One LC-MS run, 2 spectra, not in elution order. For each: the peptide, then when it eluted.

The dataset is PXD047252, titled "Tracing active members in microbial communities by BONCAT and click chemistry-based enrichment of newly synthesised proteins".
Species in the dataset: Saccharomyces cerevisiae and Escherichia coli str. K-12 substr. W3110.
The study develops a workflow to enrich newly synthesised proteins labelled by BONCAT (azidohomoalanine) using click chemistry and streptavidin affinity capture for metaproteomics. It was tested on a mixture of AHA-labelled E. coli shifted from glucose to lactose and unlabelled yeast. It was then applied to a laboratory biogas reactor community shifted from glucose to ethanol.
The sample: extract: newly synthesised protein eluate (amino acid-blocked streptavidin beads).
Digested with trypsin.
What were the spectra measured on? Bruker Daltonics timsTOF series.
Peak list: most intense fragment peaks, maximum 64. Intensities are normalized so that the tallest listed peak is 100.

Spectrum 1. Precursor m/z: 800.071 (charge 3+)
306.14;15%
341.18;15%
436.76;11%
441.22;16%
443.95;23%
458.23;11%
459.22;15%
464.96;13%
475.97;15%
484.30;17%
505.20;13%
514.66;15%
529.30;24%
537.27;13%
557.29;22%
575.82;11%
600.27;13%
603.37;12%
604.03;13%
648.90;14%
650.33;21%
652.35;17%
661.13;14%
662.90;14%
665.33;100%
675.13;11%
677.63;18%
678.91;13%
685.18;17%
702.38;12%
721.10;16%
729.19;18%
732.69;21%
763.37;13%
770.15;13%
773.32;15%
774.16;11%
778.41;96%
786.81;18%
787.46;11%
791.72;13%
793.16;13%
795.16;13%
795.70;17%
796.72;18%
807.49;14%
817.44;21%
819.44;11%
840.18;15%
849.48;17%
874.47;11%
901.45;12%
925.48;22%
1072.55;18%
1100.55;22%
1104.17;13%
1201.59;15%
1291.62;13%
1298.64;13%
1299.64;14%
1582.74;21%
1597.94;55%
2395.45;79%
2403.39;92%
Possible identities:
- GIADTVLFGPEPEFFLFDDIR (prob. 0.99)
Peak annotations:
458.23	b5
529.30	a6
537.27	EFFL internal
557.29	b6
600.27	PEPEF internal
665.33	y5
778.41	y6
817.44	b8
874.47	b9
925.48	y7
1072.55	y8
1100.55	b11
1201.59	y9
1298.64	y10
1299.64	y10 isotope
Eluted at 63.5 min

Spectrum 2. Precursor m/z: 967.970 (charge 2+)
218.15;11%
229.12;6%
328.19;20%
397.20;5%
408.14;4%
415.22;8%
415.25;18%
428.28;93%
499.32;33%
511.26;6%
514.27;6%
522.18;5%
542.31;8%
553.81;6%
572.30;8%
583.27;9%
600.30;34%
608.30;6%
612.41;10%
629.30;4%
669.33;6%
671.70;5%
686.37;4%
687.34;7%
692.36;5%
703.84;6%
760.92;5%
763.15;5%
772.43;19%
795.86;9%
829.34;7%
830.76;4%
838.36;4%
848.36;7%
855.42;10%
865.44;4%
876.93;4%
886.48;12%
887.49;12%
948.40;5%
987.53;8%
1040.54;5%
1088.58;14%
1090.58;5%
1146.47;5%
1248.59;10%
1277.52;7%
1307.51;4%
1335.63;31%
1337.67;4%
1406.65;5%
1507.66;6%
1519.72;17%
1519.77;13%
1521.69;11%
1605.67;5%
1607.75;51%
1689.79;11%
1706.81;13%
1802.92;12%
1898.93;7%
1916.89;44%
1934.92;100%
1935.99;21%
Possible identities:
- DIVSNASC(cam)TTNC(cam)LAPLAK (prob. 0.99)
Peak annotations:
218.15	y2
229.12	b2
328.19	b3
397.20	b4-H2O
415.22	b4
428.28	y4
499.32	y5
511.26	b5-H2O
572.30	a6
583.27	b6-NH3
600.30	b6
612.41	y6
669.33	b7-H2O
687.34	b7
703.84	y13++
772.43	y7
795.86	y15-NH3++
829.34	b8-H2O
886.48	y8
887.49	y8 isotope
948.40	b9
987.53	y9
1088.58	y10
1146.47	b11-NH3
1248.59	y11
1335.63	y12
1507.66	b14
1607.75	y15
1689.79	y16-NH3
1706.81	y16
1934.92	parent
Eluted at 34.6 min